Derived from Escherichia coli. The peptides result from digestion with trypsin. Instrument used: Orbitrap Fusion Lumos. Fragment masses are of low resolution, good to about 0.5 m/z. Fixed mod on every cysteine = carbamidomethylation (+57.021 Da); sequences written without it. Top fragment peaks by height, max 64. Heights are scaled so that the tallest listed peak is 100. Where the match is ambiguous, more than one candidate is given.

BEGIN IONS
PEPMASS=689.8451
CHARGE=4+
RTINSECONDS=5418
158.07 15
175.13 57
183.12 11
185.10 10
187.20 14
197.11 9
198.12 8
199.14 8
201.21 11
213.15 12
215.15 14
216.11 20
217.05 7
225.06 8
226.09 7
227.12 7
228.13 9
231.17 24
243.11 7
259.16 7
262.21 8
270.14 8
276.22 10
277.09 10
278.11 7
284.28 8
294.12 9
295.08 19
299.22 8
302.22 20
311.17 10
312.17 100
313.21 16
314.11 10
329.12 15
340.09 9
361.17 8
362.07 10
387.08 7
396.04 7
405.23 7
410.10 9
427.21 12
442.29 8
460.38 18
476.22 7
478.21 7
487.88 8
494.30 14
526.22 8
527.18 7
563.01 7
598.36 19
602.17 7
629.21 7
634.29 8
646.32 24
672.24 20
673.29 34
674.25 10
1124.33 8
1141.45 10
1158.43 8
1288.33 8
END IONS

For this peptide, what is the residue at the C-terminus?
R, that is, arginine.

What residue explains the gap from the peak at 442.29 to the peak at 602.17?
The peaks are 159.88 apart, matching cysteine (C) with carbamidomethylation with residue mass 160.03.

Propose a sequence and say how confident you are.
{"ITNICYKHELNIVQNNEFVDHR": "firm"}

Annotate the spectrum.
175.13: y1, 312.17: y2, 427.21: y3, 526.22: y4, 673.29: y5, 1158.43: y9, 629.21: y10^2, 215.15: b2, 329.12: b3, 442.29: b4, 602.17: b5, 158.07: y1-NH3, 294.12: y2-H2O, 295.08: y2-NH3, 410.10: y3-NH3, 197.11: b2-H2O, 311.17: b3-H2O, 187.20: a2, 1141.45: y9-NH3 or b9-H2O, 674.25: y5 13C

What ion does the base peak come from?
The identity of the m/z 312.17 peak is y2: the last 2 residues (HR), charge 1+.